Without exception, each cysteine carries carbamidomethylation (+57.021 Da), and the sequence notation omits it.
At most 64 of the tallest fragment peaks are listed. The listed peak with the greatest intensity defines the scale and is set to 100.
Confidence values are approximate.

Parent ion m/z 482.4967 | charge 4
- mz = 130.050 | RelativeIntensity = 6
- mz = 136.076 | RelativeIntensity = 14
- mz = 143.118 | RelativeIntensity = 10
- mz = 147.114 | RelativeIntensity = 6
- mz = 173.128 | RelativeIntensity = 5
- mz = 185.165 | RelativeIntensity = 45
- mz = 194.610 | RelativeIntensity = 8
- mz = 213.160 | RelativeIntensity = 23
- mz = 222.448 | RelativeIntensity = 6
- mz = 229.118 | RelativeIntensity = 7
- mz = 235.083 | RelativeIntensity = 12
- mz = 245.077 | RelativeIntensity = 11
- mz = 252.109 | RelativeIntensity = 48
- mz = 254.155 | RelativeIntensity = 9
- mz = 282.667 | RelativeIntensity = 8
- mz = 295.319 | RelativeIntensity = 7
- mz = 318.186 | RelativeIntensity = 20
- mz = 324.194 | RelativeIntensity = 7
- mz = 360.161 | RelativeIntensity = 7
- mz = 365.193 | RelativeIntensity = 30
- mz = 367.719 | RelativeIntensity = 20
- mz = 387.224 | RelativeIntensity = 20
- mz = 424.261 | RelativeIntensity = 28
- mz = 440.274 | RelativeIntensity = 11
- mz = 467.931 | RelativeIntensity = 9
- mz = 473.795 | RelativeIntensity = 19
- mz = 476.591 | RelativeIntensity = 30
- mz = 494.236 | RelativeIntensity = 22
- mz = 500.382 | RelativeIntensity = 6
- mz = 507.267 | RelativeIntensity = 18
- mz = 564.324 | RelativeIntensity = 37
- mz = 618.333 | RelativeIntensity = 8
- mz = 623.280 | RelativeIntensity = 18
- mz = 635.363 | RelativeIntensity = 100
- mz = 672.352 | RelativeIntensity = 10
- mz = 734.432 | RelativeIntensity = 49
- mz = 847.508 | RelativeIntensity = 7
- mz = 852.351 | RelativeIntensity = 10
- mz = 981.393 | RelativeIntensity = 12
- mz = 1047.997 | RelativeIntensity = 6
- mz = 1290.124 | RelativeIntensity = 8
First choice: NHIEENDEVLVAGFGRK, very high, 99%
Modified residues: none; Molecular formula: C83H131N25O28; Calculated monoisotopic mass: 1925.9595 Da; Share of listed intensity explained: 76%; Bond coverage: 12 of 16; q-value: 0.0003; Protein match: Small ribosomal subunit protein uS12 (LOC113494599, A0A7E5VKI7); Protein positions: 92-108; Protein's organism: Trichoplusia ni; Specificity: one end was not made by the enzyme
Peaks accounted for:
- y1, 147.114
- internal VL-CO, 185.165
- internal VL, 213.160
- internal EV, 229.118
- b2-NH3, 235.083
- internal DE, 245.077
- b2, 252.109
- y4++, 254.155
- y5++, 282.667
- y6++, 318.186
- b6-H2O++, 360.161
- b3, 365.193
- y7++, 367.719
- y8++, 424.261
- y9++, 473.795
- b4, 494.236
- y5, 564.324
- y6-NH3, 618.333
- b5, 623.280
- y6, 635.363
- y7, 734.432
- y8, 847.508
- b7, 852.351
- b8, 981.393

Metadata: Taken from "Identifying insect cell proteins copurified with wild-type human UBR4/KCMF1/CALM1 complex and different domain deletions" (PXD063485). Species of origin: Trichoplusia ni. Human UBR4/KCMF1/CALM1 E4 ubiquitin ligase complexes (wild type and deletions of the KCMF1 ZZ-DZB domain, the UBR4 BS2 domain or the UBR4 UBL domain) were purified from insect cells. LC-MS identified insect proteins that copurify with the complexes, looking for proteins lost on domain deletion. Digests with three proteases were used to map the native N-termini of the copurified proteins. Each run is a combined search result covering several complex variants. Sample details: strain: High Five cells; material: purified recombinant human UBR4/KCMF1/CALM1 complex with copurified insect proteins; extract: HisTrap affinity and size-exclusion purification. Protein digestion was performed with trypsin. Instrument: Orbitrap Exploris 480, HCD.